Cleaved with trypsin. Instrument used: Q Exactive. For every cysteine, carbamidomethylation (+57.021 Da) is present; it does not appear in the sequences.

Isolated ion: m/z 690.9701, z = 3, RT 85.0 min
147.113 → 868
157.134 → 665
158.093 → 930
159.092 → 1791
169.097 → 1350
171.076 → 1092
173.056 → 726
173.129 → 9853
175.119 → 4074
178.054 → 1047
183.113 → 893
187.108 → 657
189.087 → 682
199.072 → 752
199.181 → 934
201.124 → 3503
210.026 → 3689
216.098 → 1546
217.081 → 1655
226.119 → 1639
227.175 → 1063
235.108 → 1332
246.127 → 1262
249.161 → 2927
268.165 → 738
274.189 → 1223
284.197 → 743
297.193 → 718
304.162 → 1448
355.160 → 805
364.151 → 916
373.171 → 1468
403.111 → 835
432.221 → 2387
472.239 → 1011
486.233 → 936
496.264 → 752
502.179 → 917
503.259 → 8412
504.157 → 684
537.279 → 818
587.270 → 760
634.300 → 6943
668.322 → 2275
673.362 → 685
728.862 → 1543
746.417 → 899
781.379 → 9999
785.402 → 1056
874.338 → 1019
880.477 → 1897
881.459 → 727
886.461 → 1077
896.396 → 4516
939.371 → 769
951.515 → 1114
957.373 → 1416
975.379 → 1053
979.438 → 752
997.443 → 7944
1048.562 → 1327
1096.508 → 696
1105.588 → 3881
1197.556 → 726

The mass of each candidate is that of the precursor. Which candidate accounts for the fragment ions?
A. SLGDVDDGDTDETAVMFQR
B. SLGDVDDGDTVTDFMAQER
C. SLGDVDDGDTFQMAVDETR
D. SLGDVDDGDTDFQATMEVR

B
Counting the matched b and y ions gives 9 for A, 16 for B, 9 for C and 10 for D.

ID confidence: almost certain
Matched peaks: 781.379 y6, 173.129 a2, 503.259 y4, 997.443 y8, 634.300 y5, 896.396 y7, 175.119 y1, 201.124 b2, 432.221 y3, 217.081 int DT, 373.171 b4, 304.162 y2, 957.373 b10-H2O, 975.379 b10, 874.338 b9, 472.239 b5, 486.233 y4-NH3, 158.093 y1-NH3, 364.151 int TDF, 183.113 b2-H2O, 403.111 int DDGD, 355.160 b4-H2O, 587.270 b6, 199.072 int DT-H2O, 979.438 y8-H2O, 1197.556 y10, 173.056 int GD, 1096.508 y9, 189.087 int DT-CO